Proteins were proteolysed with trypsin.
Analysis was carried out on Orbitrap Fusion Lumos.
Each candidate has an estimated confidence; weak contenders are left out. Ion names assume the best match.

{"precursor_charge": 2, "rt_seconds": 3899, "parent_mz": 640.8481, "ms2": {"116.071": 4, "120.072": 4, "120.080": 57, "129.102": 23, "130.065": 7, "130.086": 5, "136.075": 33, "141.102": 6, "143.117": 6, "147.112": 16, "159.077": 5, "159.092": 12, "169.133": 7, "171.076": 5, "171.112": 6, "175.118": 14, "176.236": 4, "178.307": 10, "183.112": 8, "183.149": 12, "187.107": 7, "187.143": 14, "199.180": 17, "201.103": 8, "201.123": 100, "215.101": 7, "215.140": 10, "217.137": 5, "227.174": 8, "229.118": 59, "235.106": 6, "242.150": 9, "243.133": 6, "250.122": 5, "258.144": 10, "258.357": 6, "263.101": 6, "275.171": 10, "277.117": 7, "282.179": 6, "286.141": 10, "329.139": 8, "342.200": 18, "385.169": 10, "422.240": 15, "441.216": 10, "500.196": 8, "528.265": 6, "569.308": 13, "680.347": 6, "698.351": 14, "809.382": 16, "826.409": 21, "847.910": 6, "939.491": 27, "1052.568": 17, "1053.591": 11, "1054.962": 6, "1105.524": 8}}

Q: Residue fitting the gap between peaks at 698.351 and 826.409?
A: They sit 128.058 apart, and that matches glutamine (Q) (residue mass 128.059).

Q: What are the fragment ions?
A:
147.112  y1 +K
275.171  y2 +Q
422.240  y3 +F
569.308  y4 +F
698.351  y5 +E
826.409  y6 +Q
939.491  y7 +L
1052.568  y8 +L
229.118  b2 +DI
342.200  b3 +L
129.102  y1-H2O
130.086  y1-NH3
258.144  y2-NH3
809.382  y6-NH3
201.123  a2
199.180  int. IL-CO
227.174  int. IL
242.150  int. LQ
277.117  int. EF
120.080  imm. F

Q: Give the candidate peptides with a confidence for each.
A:
* DILLQEFFQK (0.99)